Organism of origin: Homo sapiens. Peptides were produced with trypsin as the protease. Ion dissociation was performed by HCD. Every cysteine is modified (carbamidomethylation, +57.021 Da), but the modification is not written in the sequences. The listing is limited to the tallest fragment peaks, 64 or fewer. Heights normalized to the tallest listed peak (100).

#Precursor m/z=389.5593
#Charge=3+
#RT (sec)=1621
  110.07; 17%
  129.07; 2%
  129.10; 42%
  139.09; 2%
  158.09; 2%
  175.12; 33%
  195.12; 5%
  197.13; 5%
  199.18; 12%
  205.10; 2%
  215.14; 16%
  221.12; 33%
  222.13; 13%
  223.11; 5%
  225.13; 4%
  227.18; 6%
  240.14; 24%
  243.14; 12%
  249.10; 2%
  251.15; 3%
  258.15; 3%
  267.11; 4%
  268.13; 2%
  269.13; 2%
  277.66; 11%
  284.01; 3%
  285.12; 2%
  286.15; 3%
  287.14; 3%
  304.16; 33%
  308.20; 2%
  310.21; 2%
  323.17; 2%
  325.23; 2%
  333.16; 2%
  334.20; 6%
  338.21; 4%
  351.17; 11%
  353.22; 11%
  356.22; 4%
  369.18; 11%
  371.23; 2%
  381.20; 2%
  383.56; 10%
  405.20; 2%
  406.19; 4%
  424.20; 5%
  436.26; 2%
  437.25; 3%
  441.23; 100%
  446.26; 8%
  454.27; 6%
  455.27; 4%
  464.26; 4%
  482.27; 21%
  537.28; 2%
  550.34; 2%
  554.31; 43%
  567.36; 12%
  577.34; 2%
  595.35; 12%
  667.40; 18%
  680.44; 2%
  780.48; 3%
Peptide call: EKELLIHER (confidence 0.99)
Elemental formula: C51H87N15O16
Theoretical neutral mass: 1165.6455 Da
Intensity explained: 77%
Cleavages seen: 7 of 8
Protein: Ubiquitin thioesterase otulin (OTULIN, Q96BN8)
Organism: Homo sapiens
Ion assignments: imm. H = 110.07, y_1-NH3 = 158.09, y_1 = 175.12, internal LL-CO = 199.18, internal EL-CO = 215.14, y_3 2+ = 221.12, internal EL-H2O = 225.13, internal LL = 227.18, b_2-H2O = 240.14, internal EL = 243.14, internal HE-H2O = 249.10, internal IH = 251.15, b_2 = 258.15, internal HE = 267.11, y_4 2+ = 277.66, y_2-H2O = 286.15, y_2-NH3 = 287.14, y_2 = 304.16, y_5 2+ = 334.20, internal ELL-H2O = 338.21, internal KEL-H2O = 353.22, internal ELL = 356.22, b_3-H2O = 369.18, internal KEL = 371.23, precursor-H2O 3+ = 383.56, y_3-NH3 = 424.20, y_3 = 441.23, y_7-H2O 2+ = 446.26, y_7 2+ = 455.27, b_4-H2O = 482.27, y_4-NH3 = 537.28, y_4 = 554.31, b_5-H2O = 595.35, y_5 = 667.40, y_6 = 780.48